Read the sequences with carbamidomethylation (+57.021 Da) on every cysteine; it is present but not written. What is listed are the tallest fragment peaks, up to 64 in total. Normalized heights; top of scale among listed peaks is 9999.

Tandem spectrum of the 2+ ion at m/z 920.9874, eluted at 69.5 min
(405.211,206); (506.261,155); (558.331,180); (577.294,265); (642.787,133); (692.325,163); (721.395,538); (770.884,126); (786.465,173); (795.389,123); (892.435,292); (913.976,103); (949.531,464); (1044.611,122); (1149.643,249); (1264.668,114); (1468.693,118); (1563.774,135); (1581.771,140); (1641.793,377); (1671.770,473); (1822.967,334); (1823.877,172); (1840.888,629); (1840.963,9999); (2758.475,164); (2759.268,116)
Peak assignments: 405.211 -> b3 | 506.261 -> b4 | 577.294 -> b5 | 642.787 -> b11++ | 692.325 -> b6 | 786.465 -> y7 | 892.435 -> b8 | 949.531 -> y8 | 1149.643 -> y10 | 1264.668 -> y11 | 1468.693 -> b13 | 1563.774 -> b14-H2O | 1581.771 -> b14 | 1840.963 -> parent
Top candidate: FKETADTVYNDIALLK (99%)
Modifications: none
Formula: C84H133N19O27
Explained intensity: 78%
Bond coverage: 9 of 15
Measured neutral mass: 1839.960 Da

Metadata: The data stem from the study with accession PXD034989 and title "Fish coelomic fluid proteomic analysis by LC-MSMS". For digestion, trypsin was used. Acquisition instrument: timsTOF Pro.